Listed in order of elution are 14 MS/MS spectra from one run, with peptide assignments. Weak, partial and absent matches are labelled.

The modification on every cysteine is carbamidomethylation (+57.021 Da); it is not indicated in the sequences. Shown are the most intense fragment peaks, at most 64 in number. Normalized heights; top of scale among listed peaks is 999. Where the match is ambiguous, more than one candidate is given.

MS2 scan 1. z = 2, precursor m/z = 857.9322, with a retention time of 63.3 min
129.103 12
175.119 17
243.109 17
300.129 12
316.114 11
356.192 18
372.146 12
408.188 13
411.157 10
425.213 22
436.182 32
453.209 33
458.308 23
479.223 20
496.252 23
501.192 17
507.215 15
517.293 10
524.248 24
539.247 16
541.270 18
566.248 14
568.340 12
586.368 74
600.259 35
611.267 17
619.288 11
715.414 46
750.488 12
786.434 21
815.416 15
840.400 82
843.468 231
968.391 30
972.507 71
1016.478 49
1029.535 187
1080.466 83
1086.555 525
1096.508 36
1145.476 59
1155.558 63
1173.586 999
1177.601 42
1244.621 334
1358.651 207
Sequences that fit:
1) LGANNASGGEGAEGAGLLR as its M+1 isotope (confidence 99%)
Formula: C69H116N24O27 | Calculated mass: 1712.8442 Da | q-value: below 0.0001 | Protein: Putative collagen alpha-1(III) chain, related protein (BN1205_097300, A0A125YIJ7)
Fragment matches: 1173.586 is y13; 1086.555 is y12; 1244.621 is y14; 843.468 is y9; 1358.651 is y15; 1029.535 is y11; 586.368 is y6; 972.507 is y10; 1155.558 is y13-H2O; 715.414 is y7; 453.209 is b5-NH3; 524.248 is b6-NH3; 458.308 is y4; 786.434 is y8; 356.192 is b4; 541.270 is b6; 611.267 is b7-NH3; 175.119 is y1; 243.109 is int. GAN; 300.129 is int. ANN

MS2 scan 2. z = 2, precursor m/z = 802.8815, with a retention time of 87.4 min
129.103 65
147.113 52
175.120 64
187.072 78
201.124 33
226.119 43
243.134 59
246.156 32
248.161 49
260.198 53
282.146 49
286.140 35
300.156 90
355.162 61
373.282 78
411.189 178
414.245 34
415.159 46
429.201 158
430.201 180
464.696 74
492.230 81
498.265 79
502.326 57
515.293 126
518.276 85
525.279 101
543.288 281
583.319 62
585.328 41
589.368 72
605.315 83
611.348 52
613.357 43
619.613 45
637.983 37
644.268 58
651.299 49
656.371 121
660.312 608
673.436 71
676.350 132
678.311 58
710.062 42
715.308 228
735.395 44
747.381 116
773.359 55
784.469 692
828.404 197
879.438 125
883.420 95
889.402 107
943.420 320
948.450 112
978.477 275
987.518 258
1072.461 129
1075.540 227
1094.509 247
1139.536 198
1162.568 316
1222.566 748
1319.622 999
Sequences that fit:
1) DAVPGAEW[+31.9898]AAIDETK (confidence 90%)
Formula: C69H105N17O27 | Calculated mass: 1603.7366 Da | Precursor mass error: +7.4 ppm | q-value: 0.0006 | Protein: SAG-related sequence SRS59K (BN1205_000377, V4Z2X6)
Fragment matches: 1319.622 is y12; 1222.566 is y11; 660.312 is y12^2; 1094.509 is y9; 429.201 is int. AIDE; 676.350 is y6; 747.381 is y7; 300.156 is int. AID; 605.315 is y5; 492.230 is y4; 187.072 is b2; 129.103 is y1-H2O; 355.162 is int. PGAE; 644.268 is int. PGAEW[+31.9898]A; 147.113 is y1; 651.299 is y12-H2O^2; 248.161 is y2; 226.119 is int. PGA; 286.140 is b3

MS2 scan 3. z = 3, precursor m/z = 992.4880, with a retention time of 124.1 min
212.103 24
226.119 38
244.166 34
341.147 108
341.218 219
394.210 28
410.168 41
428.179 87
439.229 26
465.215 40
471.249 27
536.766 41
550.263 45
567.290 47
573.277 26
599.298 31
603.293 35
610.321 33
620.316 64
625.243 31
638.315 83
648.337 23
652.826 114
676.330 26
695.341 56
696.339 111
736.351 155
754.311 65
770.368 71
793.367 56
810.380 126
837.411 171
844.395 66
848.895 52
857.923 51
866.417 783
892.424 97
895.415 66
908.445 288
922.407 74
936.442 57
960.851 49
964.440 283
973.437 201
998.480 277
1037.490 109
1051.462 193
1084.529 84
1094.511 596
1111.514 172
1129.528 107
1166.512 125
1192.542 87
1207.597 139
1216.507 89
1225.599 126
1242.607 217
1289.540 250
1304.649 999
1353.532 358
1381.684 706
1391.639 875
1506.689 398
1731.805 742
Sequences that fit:
1) VGPNAQAN[+0.9840]GVYGLPQDSPLGEATHEEPPK as its M+2 isotope (confidence 90%)
Formula: C129H197N35O46 | Calculated mass: 2972.4152 Da | Protein: Clathrin light chain (BN1205_035190, B6KT79)
Fragment matches: 1304.649 is y12; 866.417 is y16^2; 1731.805 is y16; 1094.511 is y10; 1506.689 is y14; 908.445 is y8; 341.218 is y3; 1242.607 is b13; 1111.514 is b12-H2O; 837.411 is y7; 736.351 is y6; 1207.597 is y11; 810.380 is b9; 1225.599 is b13-NH3; 652.826 is y12^2; 696.339 is y13^2; 1037.490 is y9; 341.147 is int. PQD; 1129.528 is b12; 892.424 is b10-NH3; 428.179 is int. PQDS; 638.315 is b7; 620.316 is b7-H2O; 567.290 is b6; 550.263 is b6-NH3; 226.119 is int. PQ; 244.166 is y2; 599.298 is y5; 439.229 is b5; 212.103 is int. PN

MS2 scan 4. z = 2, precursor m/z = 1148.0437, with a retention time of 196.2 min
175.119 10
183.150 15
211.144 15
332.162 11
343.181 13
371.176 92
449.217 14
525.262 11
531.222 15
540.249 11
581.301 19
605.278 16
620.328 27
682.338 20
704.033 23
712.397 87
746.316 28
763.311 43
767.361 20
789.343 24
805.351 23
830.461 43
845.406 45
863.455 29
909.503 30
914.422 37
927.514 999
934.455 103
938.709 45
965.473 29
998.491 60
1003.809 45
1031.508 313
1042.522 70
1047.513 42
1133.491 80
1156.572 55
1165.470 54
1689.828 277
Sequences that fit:
1) SFPLCPLCYNDPPLEGSVTK as its M+1 isotope (confidence 90%)
Formula: C102H156N24O32S2 | Calculated mass: 2293.0759 Da | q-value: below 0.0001
Fragment matches: 927.514 is y9; 1689.828 is y15; 371.176 is int. PLC; 1042.522 is y10; 1156.572 is y11; 845.406 is y15^2; 763.311 is int. PLCYND; 830.461 is y8; 909.503 is y9-H2O; 620.328 is y6; 605.278 is b5; 211.144 is int. PL; 183.150 is int. PL-CO; 332.162 is b3

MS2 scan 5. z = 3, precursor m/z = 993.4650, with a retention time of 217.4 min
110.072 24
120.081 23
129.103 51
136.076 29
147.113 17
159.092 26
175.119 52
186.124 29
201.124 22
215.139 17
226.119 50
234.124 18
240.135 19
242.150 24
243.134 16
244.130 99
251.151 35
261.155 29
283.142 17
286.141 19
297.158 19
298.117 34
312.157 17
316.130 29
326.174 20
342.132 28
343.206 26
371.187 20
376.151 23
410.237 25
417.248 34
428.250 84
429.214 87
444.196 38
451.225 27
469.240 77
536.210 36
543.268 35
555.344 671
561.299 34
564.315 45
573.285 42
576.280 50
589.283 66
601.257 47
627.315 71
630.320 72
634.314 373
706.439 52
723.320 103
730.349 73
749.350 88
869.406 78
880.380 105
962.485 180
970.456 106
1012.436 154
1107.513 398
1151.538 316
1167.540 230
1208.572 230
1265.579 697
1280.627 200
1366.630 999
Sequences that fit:
1) LGKEEVCFLGPDEHTGTGGLMDWAAMR as its M+1 isotope (confidence 90%)
Formula: C128H197N35O41S3 | Calculated mass: 2976.3568 Da | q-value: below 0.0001
Fragment matches: 1366.630 is y13; 1265.579 is y12; 1107.513 is y10; 634.314 is y5; 1208.572 is y11; 880.380 is y7; 749.350 is y6; 428.250 is b4; 175.119 is y1; 186.124 is int. GK; 342.132 is int. PDE; 159.092 is Imm-W; 410.237 is b4-H2O; 110.072 is Imm-H; 120.081 is Imm-F

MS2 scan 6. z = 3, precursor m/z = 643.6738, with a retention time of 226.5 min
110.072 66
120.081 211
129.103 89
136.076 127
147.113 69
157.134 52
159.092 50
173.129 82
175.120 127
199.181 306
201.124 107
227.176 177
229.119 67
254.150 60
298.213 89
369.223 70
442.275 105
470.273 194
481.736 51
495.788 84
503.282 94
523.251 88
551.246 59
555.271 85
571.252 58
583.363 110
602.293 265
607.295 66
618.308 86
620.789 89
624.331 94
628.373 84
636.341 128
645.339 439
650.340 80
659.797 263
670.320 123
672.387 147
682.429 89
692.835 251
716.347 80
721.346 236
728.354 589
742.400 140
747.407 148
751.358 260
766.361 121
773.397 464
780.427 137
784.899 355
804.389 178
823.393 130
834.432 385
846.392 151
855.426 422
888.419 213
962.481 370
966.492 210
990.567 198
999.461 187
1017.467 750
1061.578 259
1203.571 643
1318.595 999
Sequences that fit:
1) LIALSIDSVEDHLAW[+31.9898]SK (confidence 85%)
Formula: C86H137N21O29 | Calculated mass: 1927.9891 Da | Precursor mass error: +5.4 ppm | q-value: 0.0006 | Protein: Peroxiredoxin-6 (PRDX6, P30041)
Fragment matches: 1318.595 is y11; 1017.467 is y8; 1203.571 is y10; 773.397 is y6; 199.181 is a2; 602.293 is y10^2; 659.797 is y11^2; 751.358 is y13-NH3^2; 888.419 is y7; 999.461 is y8-H2O; 227.176 is b2; 636.341 is y5; 201.124 is int. LS; 298.213 is b3; 129.103 is y1-H2O; 523.251 is y4; 173.129 is int. LS-CO; 716.347 is y12^2; 147.113 is y1; 229.119 is int. ID; 110.072 is Imm-H; 159.092 is Imm-W

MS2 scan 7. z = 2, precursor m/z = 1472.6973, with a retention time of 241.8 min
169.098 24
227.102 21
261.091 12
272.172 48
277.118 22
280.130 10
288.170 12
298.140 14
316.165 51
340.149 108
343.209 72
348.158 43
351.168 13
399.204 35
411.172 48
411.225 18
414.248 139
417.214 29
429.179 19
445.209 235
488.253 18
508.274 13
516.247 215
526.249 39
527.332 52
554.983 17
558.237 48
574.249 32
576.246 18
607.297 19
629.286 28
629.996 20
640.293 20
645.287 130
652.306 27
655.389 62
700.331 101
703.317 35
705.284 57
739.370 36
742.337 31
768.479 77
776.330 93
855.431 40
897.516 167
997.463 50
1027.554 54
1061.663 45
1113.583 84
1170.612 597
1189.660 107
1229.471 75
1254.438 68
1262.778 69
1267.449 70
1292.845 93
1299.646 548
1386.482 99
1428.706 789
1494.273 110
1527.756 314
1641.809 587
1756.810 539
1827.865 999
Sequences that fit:
1) EMPAFEAPEIADNVEEGSEELQIAAPR as its M+2 isotope (confidence 99%)
Formula: C126H196N32O47S | Calculated mass: 2941.3651 Da | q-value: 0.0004 | Protein: Transmembrane protein (TGRH88_078080, A0A7J6K650)
Fragment matches: 1827.865 is y17; 1428.706 is y13; 1170.612 is y11; 1641.809 is y15; 1299.646 is y12; 1756.810 is y16; 1527.756 is y14; 445.209 is int. PAFE; 516.247 is int. PAFEA; 897.516 is y8; 414.248 is y4; 776.330 is b7; 1113.583 is y10; 768.479 is y7; 343.209 is y3; 655.389 is y6; 705.284 is b6; 527.332 is y5; 316.165 is int. PAF; 558.237 is b5-H2O; 411.172 is b4-H2O; 272.172 is y2; 348.158 is int. AFE; 526.249 is int. PEIAD; 169.098 is int. PA; 277.118 is int. FE; 227.102 is int. PE; 640.293 is int. PEIADN; 429.179 is b4; 411.225 is int. APEI; 576.246 is b5; 298.140 is int. EAP; 261.091 is b2; 280.130 is int. EAP-H2O

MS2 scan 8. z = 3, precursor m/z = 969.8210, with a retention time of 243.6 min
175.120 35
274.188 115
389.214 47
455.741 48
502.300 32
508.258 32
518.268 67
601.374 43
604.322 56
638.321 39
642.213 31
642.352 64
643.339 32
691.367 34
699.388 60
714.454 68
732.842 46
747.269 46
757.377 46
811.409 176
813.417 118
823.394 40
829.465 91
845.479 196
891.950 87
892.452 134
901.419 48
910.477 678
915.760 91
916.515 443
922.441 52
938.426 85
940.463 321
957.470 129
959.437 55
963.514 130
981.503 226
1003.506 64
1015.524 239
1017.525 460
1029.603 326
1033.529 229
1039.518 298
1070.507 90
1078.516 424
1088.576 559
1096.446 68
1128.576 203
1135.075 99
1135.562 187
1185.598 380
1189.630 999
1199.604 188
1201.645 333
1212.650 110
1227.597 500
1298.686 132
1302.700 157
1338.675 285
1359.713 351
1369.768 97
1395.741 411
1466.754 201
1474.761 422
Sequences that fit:
1) GANPLGGALGNAMGAGMAGHLAGDTLLGAGASR as its M+1 isotope (confidence 90%)
Formula: C120H200N40O40S2 | Calculated mass: 2905.4287 Da | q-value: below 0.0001 | Protein: AP2 domain transcription factor AP2X-7 (BN1205_031045, V4ZAZ4)
Fragment matches: 1088.576 is y12; 1227.597 is y28^2; 1017.525 is y11; 1078.516 is y24^2; 1395.741 is y15; 1201.645 is y13; 1466.754 is y16; 845.479 is y9; 892.452 is y20^2 M+1; 957.470 is y21^2; 1135.075 is y25^2; 891.950 is y20^2; 518.268 is y6; 901.419 is b21-NH3^2; 638.321 is b8; 175.120 is y1

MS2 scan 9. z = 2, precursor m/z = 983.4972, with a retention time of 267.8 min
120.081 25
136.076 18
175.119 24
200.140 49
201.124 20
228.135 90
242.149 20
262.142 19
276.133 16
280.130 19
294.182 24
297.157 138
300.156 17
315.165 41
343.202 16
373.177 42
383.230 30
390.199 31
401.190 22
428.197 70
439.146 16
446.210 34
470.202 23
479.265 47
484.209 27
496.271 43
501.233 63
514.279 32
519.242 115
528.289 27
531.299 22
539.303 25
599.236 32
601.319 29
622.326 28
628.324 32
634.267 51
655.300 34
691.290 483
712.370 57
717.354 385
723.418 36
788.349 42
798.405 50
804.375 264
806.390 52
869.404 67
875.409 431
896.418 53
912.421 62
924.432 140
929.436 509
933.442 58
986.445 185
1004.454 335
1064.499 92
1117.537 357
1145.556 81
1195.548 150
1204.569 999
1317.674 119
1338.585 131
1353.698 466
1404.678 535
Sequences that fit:
1) NLSMLSLSLEALGDEQDK as its M+3 isotope (confidence 99%)
Formula: C82H139N21O32S | Calculated mass: 1961.9616 Da | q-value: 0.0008
Fragment matches: 1204.569 is y11; 1404.678 is y13; 691.290 is y6; 875.409 is y8; 1117.537 is y10; 1004.454 is y9; 804.375 is y7; 986.445 is y9-H2O; 297.157 is b3-H2O; 519.242 is y4; 228.135 is b2; 428.197 is b4-H2O; 501.233 is y4-H2O; 634.267 is y5; 200.140 is a2; 373.177 is y3-NH3; 315.165 is b3; 446.210 is b4; 390.199 is y3; 242.149 is int. ALG; 201.124 is int. LS; 262.142 is y2

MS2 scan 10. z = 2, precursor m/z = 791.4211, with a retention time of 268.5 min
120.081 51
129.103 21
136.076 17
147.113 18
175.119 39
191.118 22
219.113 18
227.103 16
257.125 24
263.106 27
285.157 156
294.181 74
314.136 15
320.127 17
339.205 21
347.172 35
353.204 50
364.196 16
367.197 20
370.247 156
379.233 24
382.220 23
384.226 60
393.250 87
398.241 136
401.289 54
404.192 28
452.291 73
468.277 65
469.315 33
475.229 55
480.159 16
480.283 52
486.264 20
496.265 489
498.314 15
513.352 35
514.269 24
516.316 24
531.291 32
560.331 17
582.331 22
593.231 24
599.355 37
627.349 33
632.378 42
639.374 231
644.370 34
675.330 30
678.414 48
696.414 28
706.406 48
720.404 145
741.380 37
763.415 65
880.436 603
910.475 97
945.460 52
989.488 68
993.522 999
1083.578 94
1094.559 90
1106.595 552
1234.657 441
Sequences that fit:
1) AFQQIICGFDILR as its M+1 isotope (confidence 99%)
Formula: C72H113N19O19S | Calculated mass: 1579.8181 Da | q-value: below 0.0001
Fragment matches: 993.522 is y8; 880.436 is y7; 1106.595 is y9; 1234.657 is y10; 720.404 is y6; 475.229 is b4; 401.289 is y3; 120.081 is Imm-F; 175.119 is y1; 347.172 is b3; 404.192 is int. FQQ; 516.316 is y4; 257.125 is int. QQ; 191.118 is a2; 219.113 is b2; 320.127 is int. GFD; 480.159 is int. CGFD

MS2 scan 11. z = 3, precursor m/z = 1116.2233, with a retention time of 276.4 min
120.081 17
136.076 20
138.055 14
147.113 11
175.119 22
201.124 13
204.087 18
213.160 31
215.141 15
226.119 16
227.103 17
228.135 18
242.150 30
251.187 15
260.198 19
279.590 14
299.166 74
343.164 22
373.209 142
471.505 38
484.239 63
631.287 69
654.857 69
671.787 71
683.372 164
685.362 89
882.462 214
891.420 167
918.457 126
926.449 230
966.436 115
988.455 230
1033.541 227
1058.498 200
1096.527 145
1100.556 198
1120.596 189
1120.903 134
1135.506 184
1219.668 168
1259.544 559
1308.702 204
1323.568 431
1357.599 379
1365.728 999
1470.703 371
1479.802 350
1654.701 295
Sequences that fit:
1) VIISAIEHSTSVAGLVLTTEGMM[+15.9949]VEEEEPEK as its M+2 isotope (confidence 55%)
2) VIISAIEHSTSVAGLVLTTEGM[+15.9949]MVEEEEPEK as its M+2 isotope (confidence 35%)
Protein: Putative chaperonin cpn60 (BN1205_090700, B6KFE8)
Fragment matches, taking the likeliest candidate: 1365.728 is b14; 1259.544 is y11-CH4SO; 1323.568 is y11; 1654.701 is y14; 988.455 is y8; 1308.702 is b13; 1120.596 is b11-H2O; 1219.668 is b12-H2O; 683.372 is b14^2; 373.209 is y3; 654.857 is b13^2; 631.287 is y5; 484.239 is y4-H2O; 213.160 is b2; 242.150 is int. AGL; 228.135 is int. VAG; 227.103 is int. EP; 215.141 is int. LT; 201.124 is int. IS; 147.113 is y1

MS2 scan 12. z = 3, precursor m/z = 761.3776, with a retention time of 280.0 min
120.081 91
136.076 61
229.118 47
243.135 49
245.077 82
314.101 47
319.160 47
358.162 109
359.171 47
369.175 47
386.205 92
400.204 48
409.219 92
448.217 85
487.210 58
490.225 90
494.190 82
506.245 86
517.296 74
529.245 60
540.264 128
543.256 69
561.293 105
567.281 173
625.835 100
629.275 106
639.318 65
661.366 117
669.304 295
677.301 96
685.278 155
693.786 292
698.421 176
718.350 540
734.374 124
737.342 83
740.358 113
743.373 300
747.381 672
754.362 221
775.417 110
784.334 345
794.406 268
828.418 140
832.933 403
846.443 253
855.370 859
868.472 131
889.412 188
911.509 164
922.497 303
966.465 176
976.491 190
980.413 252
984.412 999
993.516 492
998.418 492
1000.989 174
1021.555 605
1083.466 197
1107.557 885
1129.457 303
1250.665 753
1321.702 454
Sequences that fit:
1) DSEGNLDEVATQVKNLFTDGK as its M+2 isotope (confidence 90%)
Formula: C96H154N26O38 | Calculated mass: 2279.0917 Da | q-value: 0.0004 | Protein: Eukaryotic translation initiation factor 5A (BN1205_000540, A0A0F7V824)
Fragment matches: 1250.665 is y11; 1021.555 is y9; 1321.702 is y12; 832.933 is y15^2; 922.497 is y8; 794.406 is y7; 567.281 is y5; 661.366 is y12^2; 775.417 is y14^2; 358.162 is int. LDE; 625.835 is y11^2; 120.081 is Imm-F; 319.160 is y3; 314.101 is b3-H2O

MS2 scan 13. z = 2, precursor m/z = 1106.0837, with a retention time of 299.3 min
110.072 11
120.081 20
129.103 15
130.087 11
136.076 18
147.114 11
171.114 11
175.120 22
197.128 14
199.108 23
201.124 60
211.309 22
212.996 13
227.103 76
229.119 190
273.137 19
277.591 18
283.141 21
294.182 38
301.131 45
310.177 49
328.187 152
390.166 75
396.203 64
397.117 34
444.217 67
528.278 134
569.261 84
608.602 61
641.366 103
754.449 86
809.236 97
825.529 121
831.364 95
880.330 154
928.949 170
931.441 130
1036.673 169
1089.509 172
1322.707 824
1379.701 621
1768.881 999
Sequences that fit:
1) EVVLPEYGPGASNAAILSFFK as its M+2 isotope (confidence 90%)
Formula: C104H157N23O30 | Calculated mass: 2208.1467 Da | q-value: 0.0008 | Protein: Actin-like family protein ARP6, putative (BN1205_076730, A0A0F7V372)
Fragment matches: 1322.707 is y13; 229.119 is b2; 328.187 is b3; 528.278 is y4; 641.366 is y5; 754.449 is y6; 227.103 is int. PE; 390.166 is int. PEY; 201.124 is a2; 310.177 is b3-H2O; 294.182 is y2; 199.108 is int. PE-CO; 283.141 is int. GPGA; 120.081 is Imm-F; 136.076 is Imm-Y; 129.103 is y1-H2O; 147.114 is y1; 130.087 is y1-NH3

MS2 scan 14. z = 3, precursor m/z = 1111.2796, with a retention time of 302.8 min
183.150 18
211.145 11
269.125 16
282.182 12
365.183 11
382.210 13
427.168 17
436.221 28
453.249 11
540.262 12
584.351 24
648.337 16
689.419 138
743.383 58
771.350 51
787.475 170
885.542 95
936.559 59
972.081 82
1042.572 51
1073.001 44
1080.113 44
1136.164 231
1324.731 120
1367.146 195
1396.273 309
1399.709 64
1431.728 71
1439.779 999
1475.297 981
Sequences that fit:
1) GNPLASGSYNVLSEATPVPVPLPTSLLVRPER as its M+1 isotope (confidence 90%)
Formula: C149H244N40O46 | Calculated mass: 3329.7983 Da | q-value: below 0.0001 | Protein: Rhoptry kinase family protein ROP20 (TGRH88_071740, A0A7J6K356)
Fragment matches: 1439.779 is y27^2; 1475.297 is y28^2; 1396.273 is y26^2; 1136.164 is y21^2; 787.475 is y14^2; 689.419 is y12^2; 885.542 is y16^2; 436.221 is b5-NH3; 584.351 is y10^2; 183.150 is int. PL-CO; 269.125 is b3; 382.210 is b4; 282.182 is int. PLA; 453.249 is b5; 365.183 is b4-NH3; 211.145 is int. PL

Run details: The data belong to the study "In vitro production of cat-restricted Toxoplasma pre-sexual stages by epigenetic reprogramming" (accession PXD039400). The study covers Homo sapiens and Toxoplasma gondii RH. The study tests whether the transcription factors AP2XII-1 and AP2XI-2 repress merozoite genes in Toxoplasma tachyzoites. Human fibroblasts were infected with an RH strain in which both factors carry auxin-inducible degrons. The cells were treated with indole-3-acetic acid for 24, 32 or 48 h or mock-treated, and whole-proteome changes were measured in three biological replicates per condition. Sample details: strain: RH AP2XII-1 mAID / AP2XI-2 mAID; material: infected human foreskin fibroblast cells; genotype: AP2XII-1 and AP2XI-2 conditional double knockdown (auxin-inducible degron); treatment: indole-3-acetic acid (AP2 depletion); time: 48 h; medium: DMEM with 10% fetal bovine serum. Peptides were generated by digestion with trypsin. What were the spectra measured on? Q Exactive HF.